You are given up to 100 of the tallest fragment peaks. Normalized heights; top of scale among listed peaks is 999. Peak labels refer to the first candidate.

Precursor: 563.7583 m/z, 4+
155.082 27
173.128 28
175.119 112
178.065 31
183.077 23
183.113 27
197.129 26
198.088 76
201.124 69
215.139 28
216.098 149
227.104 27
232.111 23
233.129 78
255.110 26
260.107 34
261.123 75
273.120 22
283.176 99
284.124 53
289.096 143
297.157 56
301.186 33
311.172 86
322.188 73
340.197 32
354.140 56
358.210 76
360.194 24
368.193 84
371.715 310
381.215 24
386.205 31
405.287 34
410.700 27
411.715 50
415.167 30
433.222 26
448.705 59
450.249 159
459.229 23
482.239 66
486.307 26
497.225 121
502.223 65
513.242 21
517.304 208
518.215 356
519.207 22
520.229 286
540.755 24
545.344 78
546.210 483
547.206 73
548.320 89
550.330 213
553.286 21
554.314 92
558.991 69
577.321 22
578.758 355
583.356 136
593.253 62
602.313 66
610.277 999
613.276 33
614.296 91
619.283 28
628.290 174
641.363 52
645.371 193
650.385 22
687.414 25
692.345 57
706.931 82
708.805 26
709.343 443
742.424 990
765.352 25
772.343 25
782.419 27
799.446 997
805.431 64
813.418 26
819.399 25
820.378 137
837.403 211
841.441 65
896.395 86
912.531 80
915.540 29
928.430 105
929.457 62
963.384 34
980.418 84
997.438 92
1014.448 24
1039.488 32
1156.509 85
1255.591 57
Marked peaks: 175.119 (y_1) | 322.188 (y_2) | 450.249 (y_3) | 610.277 (y_4) | 709.343 (y_5) | 837.403 (y_6) | 997.438 (y_7) | 354.140 (b_3) | 482.239 (b_4) | 765.352 (b_7) | 896.395 (b_8) | 448.705 (b_8²⁺) | 497.225 (b_9²⁺) | 1156.509 (b_10) | 578.758 (b_10²⁺) | 1255.591 (b_11) | 628.290 (b_11²⁺) | 772.343 (b_13²⁺) | 433.222 (y_3-NH3) | 593.253 (y_4-NH3) | 820.378 (y_6-NH3) | 410.700 (y_6-NH3²⁺) | 980.418 (y_7-NH3) | 619.283 (b_6-NH3) | 283.176 (internal-KPG) | 284.124 (internal-PGE) | 360.194 (internal-PYV) | 415.167 (internal-PGEM)
Rank 1: DTHKPGEMPYVC[+57.0215]QVC[+57.0215]QFR - 0.99
Chemical formula: C96H146N28O29S3
Precursor mass error: +3.0 ppm
Explained intensity: 34%
Backbone bonds with an ion: 13 of 17
Protein: Zinc finger protein 280C (ZNF280C, Q8ND82)
Residues: 404-421
Species: Homo sapiens
Neutral mass: 2251.004 Da
Order taken from the database: D1-H3, P5-E7

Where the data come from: The sample derives from Homo sapiens. Enzyme used for proteolysis: trypsin. Fragmentation was carried out by HCD.